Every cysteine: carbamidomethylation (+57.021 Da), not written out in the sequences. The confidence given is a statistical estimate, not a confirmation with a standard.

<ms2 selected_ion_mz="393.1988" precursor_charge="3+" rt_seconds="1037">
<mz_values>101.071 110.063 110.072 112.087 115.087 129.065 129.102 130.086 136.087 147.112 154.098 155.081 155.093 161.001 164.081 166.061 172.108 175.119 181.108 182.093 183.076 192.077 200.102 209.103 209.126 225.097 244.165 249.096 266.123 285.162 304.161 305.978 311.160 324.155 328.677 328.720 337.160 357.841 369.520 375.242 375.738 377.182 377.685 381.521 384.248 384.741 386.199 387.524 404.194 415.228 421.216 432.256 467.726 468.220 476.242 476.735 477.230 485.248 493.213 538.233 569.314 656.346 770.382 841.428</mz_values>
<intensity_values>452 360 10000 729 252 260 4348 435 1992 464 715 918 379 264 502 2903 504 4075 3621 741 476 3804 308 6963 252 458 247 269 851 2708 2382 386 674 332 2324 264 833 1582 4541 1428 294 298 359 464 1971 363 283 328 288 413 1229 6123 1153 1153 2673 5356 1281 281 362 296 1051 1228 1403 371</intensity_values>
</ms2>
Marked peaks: y1 = 175.12, y2 = 304.16, y3 = 432.26, y4 = 569.31, y4(2+) = 285.16, y5 = 656.35, y5(2+) = 328.68, y6 = 770.38, y7 = 841.43, y7(2+) = 421.22, y8(2+) = 485.25, y9(3+) = 369.52, b2 = 209.10, b3 = 337.16, y3-NH3 = 415.23, y6-NH3(2+) = 377.18, y8-H2O(2+) = 476.24, y8-NH3(2+) = 476.74, a2 = 181.11, precursor-NH3(3+) = 387.52, int. QA-CO = 172.11, int. QA = 200.10, int. SH = 225.10, int. HQ = 266.12, imm Q = 101.07, imm H = 110.07, imm R-NH3 = 112.09
First choice: AHQANSHKER
Confidence in the match: confident
Modifications: none; Chemical formula: C47H76N20O16; Cleavages seen: 9 of 9; Protein match: Uracil-DNA glycosylase (UNG, P13051); Position in protein: 220-229; Protein's organism: Homo sapiens; Observed mass: 1176.575 Da; Stretches of unproven order: none

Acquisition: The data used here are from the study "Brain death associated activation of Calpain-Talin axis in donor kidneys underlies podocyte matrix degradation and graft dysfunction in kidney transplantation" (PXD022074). Sample organism: Homo sapiens. Sample conditions: run type: fraction series; material: kidney cortex biopsy, pooled; fraction: gel slice 17. The protease used was trypsin. Spectra were acquired on Q Exactive HF.